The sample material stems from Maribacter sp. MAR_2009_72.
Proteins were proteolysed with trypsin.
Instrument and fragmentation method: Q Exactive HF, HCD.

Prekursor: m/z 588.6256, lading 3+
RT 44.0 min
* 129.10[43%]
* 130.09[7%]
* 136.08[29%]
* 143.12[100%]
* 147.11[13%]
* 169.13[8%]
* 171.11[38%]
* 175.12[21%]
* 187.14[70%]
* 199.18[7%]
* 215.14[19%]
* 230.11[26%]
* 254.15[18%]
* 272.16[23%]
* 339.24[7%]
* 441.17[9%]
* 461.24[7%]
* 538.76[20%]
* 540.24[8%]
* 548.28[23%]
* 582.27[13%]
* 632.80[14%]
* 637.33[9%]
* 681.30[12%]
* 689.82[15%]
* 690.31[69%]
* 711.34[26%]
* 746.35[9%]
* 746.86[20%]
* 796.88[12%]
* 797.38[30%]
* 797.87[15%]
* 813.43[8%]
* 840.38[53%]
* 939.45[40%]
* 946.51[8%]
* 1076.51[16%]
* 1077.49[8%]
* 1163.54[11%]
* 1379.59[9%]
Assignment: GITIN[Deamidated]TSHVEYSTANR, 0.90 or GITINTSHVEYSTANR as its M+1 isotope, 0.05
The extra dalton could be deamidation or an isotope peak.
Chemical formula: C74H118N22O28
Monoisotopic mass: 1762.8486 Da
Precursor error: +3.6 ppm
Matched intensity: 76%
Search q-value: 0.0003
Source protein: Elongation factor Tu (tuf, A0A1H4J9K4)
Residues: 60-75
Precursor neutral mass: 1762.855 Da
Order not fixed by the main ion series: G1-I2, T13-N15
Ion assignments (best match): 175.12 (y1+), 461.24 (y4+), 548.28 (y5+), 711.34 (y6+), 840.38 (y7+), 939.45 (y8+), 1076.51 (y9+), 538.76 (y9++), 1163.54 (y10+), 582.27 (y10++), 632.80 (y11++), 690.31 (y12++), 746.86 (y13++), 797.38 (y14++), 171.11 (b2+), 272.16 (b3+), 681.30 (y12-H2O++), 254.15 (b3-H2O+), 143.12 (a2+), 187.14 (IT-CO internal), 215.14 (IT internal), 441.17 (N[Deamidated]TSH internal), 136.08 (imm(Y))